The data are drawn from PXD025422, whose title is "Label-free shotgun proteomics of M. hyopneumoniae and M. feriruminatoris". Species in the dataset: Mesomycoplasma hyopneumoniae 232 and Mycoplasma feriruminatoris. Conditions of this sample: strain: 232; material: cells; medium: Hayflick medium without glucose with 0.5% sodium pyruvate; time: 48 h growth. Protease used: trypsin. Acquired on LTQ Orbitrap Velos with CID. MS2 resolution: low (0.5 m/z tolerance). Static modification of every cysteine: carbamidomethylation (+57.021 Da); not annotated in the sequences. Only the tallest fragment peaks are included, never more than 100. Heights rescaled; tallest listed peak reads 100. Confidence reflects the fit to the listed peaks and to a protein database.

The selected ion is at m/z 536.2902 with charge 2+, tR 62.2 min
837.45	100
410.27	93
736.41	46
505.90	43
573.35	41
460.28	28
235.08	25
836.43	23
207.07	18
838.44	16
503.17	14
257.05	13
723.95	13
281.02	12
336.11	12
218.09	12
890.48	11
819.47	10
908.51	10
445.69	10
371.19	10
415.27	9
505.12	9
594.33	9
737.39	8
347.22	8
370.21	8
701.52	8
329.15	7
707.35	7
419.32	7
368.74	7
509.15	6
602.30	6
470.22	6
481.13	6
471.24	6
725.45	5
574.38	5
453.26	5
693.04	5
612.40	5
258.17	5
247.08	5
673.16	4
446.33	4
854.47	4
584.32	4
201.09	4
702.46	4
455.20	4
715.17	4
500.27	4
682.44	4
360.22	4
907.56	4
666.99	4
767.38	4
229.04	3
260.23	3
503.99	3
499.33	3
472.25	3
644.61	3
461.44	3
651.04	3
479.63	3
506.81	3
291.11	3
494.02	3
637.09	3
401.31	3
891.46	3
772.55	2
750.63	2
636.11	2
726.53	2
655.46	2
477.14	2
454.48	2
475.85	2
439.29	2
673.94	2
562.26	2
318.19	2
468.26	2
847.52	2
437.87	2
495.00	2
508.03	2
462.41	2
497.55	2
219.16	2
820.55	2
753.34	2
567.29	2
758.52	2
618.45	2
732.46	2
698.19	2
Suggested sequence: YATYLLEAK [99%]
Mods: none
Theoretical neutral mass: 1070.5648 Da
Error: +1.0 ppm
Intensity explained: 60%
Backbone bonds with an ion: 7 of 8
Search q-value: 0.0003
From protein: Uncharacterized protein (mhp487, Q600G8)
Stretches of unproven order: A8-K9
Peaks accounted for:
* 218.09 = y2
* 347.22 = y3
* 460.28 = y4
* 573.35 = y5
* 736.41 = y6
* 837.45 = y7
* 908.51 = y8
* 235.08 = b2
* 336.11 = b3
* 725.45 = b6
* 854.47 = b7
* 201.09 = y2-NH3
* 329.15 = y3-H2O
* 819.47 = y7-H2O
* 410.27 = y7-H2O++
* 890.48 = y8-H2O
* 445.69 = y8-H2O++
* 318.19 = b3-H2O
* 594.33 = b5-H2O
* 707.35 = b6-H2O
* 836.43 = b7-H2O
* 207.07 = a2
* 461.44 = y4 iso1
* 574.38 = y5 iso1
* 726.53 = b6 iso1
* 737.39 = y6 iso1
* 820.55 = y7-H2O iso1
* 838.44 = y7 iso1